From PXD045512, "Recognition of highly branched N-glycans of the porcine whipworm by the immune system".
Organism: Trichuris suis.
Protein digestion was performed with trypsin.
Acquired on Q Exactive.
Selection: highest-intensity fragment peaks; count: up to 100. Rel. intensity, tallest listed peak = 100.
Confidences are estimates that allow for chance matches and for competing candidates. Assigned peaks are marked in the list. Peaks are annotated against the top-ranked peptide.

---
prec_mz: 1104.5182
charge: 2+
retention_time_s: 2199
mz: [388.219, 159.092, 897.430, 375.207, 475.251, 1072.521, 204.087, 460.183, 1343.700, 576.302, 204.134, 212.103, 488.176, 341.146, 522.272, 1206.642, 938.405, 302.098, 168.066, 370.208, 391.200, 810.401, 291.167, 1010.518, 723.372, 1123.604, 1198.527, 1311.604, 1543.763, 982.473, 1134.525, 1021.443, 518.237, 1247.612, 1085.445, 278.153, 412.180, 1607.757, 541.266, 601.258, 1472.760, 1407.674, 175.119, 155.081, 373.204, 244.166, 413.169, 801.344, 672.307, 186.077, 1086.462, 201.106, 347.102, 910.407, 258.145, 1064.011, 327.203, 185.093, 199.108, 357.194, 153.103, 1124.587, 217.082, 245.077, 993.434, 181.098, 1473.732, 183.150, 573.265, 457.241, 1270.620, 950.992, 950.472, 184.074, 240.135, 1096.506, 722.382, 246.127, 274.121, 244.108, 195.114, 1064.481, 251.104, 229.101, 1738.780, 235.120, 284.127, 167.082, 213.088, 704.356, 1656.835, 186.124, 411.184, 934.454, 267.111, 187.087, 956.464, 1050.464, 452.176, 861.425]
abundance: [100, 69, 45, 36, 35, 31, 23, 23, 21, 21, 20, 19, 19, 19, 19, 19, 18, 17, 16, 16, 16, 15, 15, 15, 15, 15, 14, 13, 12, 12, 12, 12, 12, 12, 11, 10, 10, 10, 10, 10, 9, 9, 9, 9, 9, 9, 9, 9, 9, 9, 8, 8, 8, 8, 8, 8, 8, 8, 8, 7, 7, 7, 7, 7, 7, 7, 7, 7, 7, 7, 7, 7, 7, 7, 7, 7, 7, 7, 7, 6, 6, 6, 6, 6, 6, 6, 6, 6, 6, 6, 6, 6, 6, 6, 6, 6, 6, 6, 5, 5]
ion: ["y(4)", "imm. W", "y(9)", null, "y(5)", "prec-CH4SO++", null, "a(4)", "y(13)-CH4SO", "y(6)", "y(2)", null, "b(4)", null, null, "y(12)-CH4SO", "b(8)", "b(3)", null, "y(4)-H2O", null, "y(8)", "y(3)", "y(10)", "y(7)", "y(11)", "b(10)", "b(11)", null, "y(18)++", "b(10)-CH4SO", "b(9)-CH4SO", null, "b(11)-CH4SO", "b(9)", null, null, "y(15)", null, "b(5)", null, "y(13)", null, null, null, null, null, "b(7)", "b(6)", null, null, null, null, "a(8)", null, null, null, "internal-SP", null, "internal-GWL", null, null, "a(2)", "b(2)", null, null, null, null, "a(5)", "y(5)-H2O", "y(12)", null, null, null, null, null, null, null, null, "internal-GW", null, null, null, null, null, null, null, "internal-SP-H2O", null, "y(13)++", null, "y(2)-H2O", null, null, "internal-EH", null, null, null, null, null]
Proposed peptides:
- DEGWLAEHM(ox)LISSFTSPSGK [almost certain]
Elemental formula: C97H146N24O33S | Mass error: +0.6 ppm | Explained intensity: 59% | Protein match: phosphoenolpyruvate carboxykinase (GTP) (M513_02015, A0A085MIT4) | Location: 290-309 | Species: Trichuris suis | Precursor neutral mass: 2207.022 Da